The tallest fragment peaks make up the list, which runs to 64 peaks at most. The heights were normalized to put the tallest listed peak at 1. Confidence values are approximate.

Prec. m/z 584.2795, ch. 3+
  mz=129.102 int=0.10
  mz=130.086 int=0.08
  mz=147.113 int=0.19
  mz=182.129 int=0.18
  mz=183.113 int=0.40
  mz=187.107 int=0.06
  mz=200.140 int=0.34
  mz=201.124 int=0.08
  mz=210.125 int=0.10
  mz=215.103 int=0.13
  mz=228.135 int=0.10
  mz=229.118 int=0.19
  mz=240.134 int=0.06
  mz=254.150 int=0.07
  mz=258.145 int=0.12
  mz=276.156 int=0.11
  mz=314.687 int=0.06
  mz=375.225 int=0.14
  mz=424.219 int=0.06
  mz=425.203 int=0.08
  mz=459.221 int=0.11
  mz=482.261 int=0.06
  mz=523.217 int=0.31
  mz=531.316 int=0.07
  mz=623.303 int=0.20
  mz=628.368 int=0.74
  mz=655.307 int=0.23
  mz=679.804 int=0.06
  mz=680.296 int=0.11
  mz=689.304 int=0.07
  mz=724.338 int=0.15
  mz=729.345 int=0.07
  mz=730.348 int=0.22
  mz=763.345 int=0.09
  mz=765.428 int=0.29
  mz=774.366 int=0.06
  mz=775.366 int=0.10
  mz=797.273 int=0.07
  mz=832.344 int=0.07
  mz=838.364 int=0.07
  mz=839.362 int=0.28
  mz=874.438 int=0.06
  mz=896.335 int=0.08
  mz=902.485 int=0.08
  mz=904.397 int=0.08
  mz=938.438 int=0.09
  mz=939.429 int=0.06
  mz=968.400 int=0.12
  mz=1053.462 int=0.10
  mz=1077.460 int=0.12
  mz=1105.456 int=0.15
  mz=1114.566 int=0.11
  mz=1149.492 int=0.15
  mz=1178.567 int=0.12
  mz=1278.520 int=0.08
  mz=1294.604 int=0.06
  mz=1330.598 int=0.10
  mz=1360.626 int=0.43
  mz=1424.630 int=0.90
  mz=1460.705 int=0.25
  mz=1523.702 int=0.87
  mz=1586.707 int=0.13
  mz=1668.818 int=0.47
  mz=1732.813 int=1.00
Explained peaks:
147.113 → y1+ +K
276.156 → y2+ +E
375.225 → y3+ +V
531.316 → y5+ +GV
628.368 → y6+ +P
314.687 → y6++
765.428 → y7+ +H
902.485 → y8+ +H
1178.567 → y10+ +M(ox)E
655.307 → y11++ +M
1424.630 → y12+ +D
1523.702 → y13+ +V
228.135 → b2+ +QV
129.102 → y1-H2O+
130.086 → y1-NH3+
258.145 → y2-H2O+
1114.566 → y10-CH4SO+
623.303 → y11-CH4SO++
1360.626 → y12-CH4SO+
210.125 → b2-H2O+
424.219 → b4-H2O+
425.203 → b4-NH3+
968.400 → b8-H2O+
1105.456 → b9-H2O+
679.804 → b12-H2O++
680.296 → b12-NH3++
729.345 → b13-H2O++
1586.707 → b14-H2O+
200.140 → a2+
187.107 → int. VD-CO
201.124 → int. VE-CO
215.103 → int. VD
229.118 → int. VE
254.150 → int. PGV
482.261 → int. PGVVE
Peptide call: QVVDMM(ox)EHHPGVVEK
Posterior probability: 0.90
Other possibilities: QVVDM(ox)MEHHPGVVEK (0.05)
The fragments leave the site open.
Mods: oxidation on M6
Chemical formula: C74H119N21O24S2
Precursor mass error: -0.7 ppm
Backbone bonds with an ion: 11 of 14
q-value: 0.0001
From protein: Serine protease K12H4.7 (LOC113496074, A0A7E5VRR0)
Location: 237-251
Precursor neutral mass: 1749.817 Da
Order not shown by the fragments: Q1-V2, M6-E7, G11-V12

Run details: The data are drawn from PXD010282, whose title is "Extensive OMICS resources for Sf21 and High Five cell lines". Organisms in this study: Spodoptera frugiperda and Trichoplusia ni. The proteins were cleaved with trypsin. The peak lists were processed by MaxQuant, which moves fragments of known charge to their 1+ m/z.